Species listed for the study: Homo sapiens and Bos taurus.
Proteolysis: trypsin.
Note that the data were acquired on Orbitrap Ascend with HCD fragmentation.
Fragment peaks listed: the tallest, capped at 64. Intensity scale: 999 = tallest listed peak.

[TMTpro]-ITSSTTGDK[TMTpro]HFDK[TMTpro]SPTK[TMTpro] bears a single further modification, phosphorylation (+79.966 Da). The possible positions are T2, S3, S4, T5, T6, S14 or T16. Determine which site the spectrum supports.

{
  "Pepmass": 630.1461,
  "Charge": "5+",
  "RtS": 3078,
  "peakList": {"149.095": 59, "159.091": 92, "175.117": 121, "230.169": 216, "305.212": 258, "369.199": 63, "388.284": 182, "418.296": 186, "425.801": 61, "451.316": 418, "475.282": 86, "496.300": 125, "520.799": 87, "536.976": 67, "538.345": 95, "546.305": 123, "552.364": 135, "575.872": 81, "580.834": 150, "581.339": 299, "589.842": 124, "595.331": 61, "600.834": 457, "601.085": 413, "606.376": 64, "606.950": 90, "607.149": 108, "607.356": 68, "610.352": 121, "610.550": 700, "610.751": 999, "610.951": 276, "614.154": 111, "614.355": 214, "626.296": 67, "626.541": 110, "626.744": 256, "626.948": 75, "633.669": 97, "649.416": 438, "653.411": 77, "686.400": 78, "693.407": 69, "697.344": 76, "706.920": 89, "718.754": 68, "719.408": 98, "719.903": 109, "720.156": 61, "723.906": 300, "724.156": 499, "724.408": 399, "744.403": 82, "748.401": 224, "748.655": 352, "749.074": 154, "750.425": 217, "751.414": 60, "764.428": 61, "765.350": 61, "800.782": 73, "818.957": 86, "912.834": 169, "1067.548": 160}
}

The assignment to S14 agrees with y2 at 552.364 and y3 at 649.416, while the assignment to T16 does not. Placement on S14 fits b10³⁺ at 546.305, b9²⁺ at 750.425 and b8 at 1067.548; placement on T6 does not. b10³⁺ at 546.305, b9²⁺ at 750.425 and b8 at 1067.548 can be explained by S14 but not by T5. Site = S14; peptide = [TMTpro]-ITSSTTGDK[TMTpro]HFDK[TMTpro]S[Phospho]PTK[TMTpro].

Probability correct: 0.99
Assignments: 305.21 [whole tag], 418.30 [b1], 451.32 [y1], 546.31 [b10³⁺], 552.36 [y2], 575.87 [y5-H3PO4²⁺], 595.33 [b11³⁺], 606.38 [b3], 610.55 [precursor-H3PO4⁵⁺], 610.75 [precursor-H3PO4⁵⁺ iso1], 610.95 [precursor-H3PO4⁵⁺ iso2], 626.54 [precursor-H2O⁵⁺], 626.74 [precursor-NH3⁵⁺], 626.95 [precursor-NH3⁵⁺ iso1], 633.67 [b12³⁺], 649.42 [y3], 693.41 [b4], 706.92 [y7-H3PO4²⁺], 750.43 [b9²⁺], 751.41 [y11³⁺], 818.96 [b10²⁺], 1067.55 [b8]